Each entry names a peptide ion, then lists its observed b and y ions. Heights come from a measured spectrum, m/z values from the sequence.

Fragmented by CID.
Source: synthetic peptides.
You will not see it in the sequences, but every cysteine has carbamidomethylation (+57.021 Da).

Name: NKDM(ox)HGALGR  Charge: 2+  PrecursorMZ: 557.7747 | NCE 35
175.119 / 209 y1; 232.140 / 139 y2; 237.145 / 16 y5^2; 243.145 / 287 b2; 305.675 / 13 y6^2; 345.224 / 377 y3
350.148 / 27 b6^2; 358.172 / 388 b3; 379.192 / 54 y7^2; 385.666 / 98 b7^2; 416.262 / 155 y4; 436.706 / 104 y8^2
442.208 / 62 b8^2; 473.283 / 595 y5; 500.753 / 987 y9^2; 505.208 / 202 b4; 610.342 / 449 y6; 642.266 / 218 b5
699.288 / 29 b6; 757.377 / 694 y7; 770.325 / 613 b7; 872.404 / 1000 y8; 883.409 / 143 b8; 940.431 / 176 b9
1000.499 / 6 y9

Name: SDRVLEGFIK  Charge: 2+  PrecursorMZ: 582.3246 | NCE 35
203.066 / 3 b2; 260.197 / 127 y2; 286.164 / 1 b5^2; 297.168 / 4 y5^2; 359.167 / 61 b3; 379.196 / 1 b7^2
403.245 / 1 y7^2; 407.265 / 39 y3; 452.730 / 77 b8^2; 458.236 / 21 b4; 464.287 / 489 y4; 481.295 / 1000 y8^2
509.272 / 14 b9^2; 538.809 / 11 y9^2; 571.320 / 101 b5; 593.329 / 57 y5; 700.362 / 454 b6; 706.413 / 65 y6
757.384 / 115 b7; 805.482 / 92 y7; 904.452 / 754 b8; 961.583 / 5 y8; 1017.536 / 709 b9

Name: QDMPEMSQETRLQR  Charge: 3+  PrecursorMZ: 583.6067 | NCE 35
175.119 / 37 y1; 244.093 / 54 b2; 303.178 / 21 y2; 337.209 / 34 y5^2; 375.133 / 52 b3; 416.262 / 32 y3
465.759 / 50 y7^2; 472.186 / 35 b4; 509.275 / 145 y8^2; 572.363 / 263 y4; 574.796 / 1000 y9^2; 601.229 / 12 b5
639.317 / 55 y10^2; 667.279 / 38 b11^2; 673.410 / 26 y5; 687.843 / 269 y11^2; 723.821 / 44 b12^2; 732.269 / 35 b6
753.364 / 120 y12^2; 787.851 / 33 b13^2; 802.453 / 32 y6; 810.877 / 33 y13^2; 819.301 / 48 b7; 930.512 / 3 y7
947.360 / 12 b8; 1076.402 / 2 b9